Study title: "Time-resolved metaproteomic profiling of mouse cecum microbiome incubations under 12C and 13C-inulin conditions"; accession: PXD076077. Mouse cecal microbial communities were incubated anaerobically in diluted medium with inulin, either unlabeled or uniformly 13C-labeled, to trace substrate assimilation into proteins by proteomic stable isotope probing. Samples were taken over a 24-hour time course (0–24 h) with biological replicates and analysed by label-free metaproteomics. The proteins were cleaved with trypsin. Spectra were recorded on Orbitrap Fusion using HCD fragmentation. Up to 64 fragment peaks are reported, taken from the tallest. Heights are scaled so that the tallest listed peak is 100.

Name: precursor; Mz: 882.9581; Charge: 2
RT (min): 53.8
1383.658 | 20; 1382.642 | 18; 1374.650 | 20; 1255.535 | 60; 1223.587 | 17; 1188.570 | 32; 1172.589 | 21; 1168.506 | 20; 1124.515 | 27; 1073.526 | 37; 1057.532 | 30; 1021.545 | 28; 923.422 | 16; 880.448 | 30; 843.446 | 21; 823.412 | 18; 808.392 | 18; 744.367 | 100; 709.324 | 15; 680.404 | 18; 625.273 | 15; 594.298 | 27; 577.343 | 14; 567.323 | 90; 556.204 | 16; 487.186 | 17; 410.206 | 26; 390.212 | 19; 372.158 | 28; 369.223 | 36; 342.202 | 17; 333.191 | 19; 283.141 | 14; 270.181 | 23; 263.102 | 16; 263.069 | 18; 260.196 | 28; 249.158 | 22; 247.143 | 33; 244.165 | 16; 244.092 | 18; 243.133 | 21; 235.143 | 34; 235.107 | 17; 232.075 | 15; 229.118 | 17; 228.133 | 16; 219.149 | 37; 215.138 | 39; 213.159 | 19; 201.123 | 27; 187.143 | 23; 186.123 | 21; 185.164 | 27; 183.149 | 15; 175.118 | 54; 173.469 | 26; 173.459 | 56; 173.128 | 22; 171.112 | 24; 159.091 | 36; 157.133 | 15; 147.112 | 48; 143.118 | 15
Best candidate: VGIIGHMDVVPAGEGWK
Assignment confidence: very high
Runners-up: -
Modified residues: none
Formula: C80H125N21O22S
Matched intensity: 24%
Bonds covered: 9 of 16
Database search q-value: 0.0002
Order not shown by the fragments: V1-I3, G5-H6, P11-E14
Peak assignments: 147.11 [y1]; 159.09 [imm. W]; 244.09 [internal-GEG]; 270.18 [b3]; 333.19 [y2]; 390.21 [y3]; 577.34 [b6]; 744.37 [y7]; 823.41 [b8]; 1021.55 [b10]; 1057.53 [y10]; 1188.57 [y11]; 1382.64 [y13]